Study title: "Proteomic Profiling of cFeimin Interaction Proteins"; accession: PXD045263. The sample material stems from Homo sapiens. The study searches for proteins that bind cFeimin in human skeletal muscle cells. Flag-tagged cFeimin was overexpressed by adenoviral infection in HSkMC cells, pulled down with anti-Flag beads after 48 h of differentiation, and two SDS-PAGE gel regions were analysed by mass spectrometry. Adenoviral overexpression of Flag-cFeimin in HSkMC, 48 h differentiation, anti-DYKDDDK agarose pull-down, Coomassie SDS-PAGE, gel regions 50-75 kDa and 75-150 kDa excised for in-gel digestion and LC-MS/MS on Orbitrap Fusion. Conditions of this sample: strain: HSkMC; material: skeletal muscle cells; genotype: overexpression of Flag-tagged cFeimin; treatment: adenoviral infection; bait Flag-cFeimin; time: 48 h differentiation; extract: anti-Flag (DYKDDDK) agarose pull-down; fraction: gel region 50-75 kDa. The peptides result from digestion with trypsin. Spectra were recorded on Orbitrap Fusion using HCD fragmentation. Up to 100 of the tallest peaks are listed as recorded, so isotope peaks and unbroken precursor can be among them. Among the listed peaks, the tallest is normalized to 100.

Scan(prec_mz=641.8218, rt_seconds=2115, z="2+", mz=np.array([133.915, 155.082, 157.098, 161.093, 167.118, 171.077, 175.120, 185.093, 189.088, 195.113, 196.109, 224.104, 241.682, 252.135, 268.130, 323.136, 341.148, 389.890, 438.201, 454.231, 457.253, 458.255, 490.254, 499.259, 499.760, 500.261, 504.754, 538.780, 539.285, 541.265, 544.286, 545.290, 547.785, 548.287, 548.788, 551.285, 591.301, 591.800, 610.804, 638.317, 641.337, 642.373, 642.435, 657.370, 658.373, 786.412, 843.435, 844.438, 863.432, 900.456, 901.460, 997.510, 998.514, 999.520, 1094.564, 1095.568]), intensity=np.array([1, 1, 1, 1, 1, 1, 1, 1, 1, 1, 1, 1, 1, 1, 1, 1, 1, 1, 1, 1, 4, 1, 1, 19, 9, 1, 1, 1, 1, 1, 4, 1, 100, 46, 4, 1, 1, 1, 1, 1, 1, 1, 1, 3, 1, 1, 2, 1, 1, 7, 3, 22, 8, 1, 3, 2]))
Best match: TSPPGGELSPGAGR (almost certain)
Mods: none
Calculated monoisotopic mass: 1281.6313 Da
Matched intensity: 98%
Cleavages seen: 10 of 13
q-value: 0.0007
From protein: Forkhead box protein C2 (FOXC2, Q99958)
Species: Homo sapiens
Annotated peaks: y1 +R at 175.120, y5 at 457.253, y6 +S at 544.286, y7 +L at 657.370, y8 +E at 786.412, y9 +G at 843.435, y10 +G at 900.456, y11 +P at 997.510, y11(2+) at 499.259, y12 +P at 1094.564, y12(2+) at 547.785, y13(2+) +S at 591.301, b2 +TS at 189.088, y11-18(2+) at 490.254, y12-18(2+) at 538.780, b2-18 at 171.077, b3-18 at 268.130, a2 at 161.093, int(PG) at 155.082, int(SP-28) at 157.098, int(PP-28) at 167.118, int(SP) at 185.093, int(PP) at 195.113, int(PPG) at 252.135, int(PGGE) at 341.148, int(PPGGE) at 438.201, int(PGGEL) at 454.231, int(PGGELS) at 541.265, int(PPGGEL) at 551.285, y5 13C at 458.255, y11(2+) 13C at 499.760, y11(2+) 13C2 at 500.261, y12-18(2+) 13C at 539.285, y6 13C at 545.290, y12(2+) 13C at 548.287, y12(2+) 13C2 at 548.788, y13(2+) 13C at 591.800, y7 13C at 658.373, y9 13C at 844.438, y10 13C at 901.460, y11 13C at 998.514, y11 13C2 at 999.520, y12 13C at 1095.568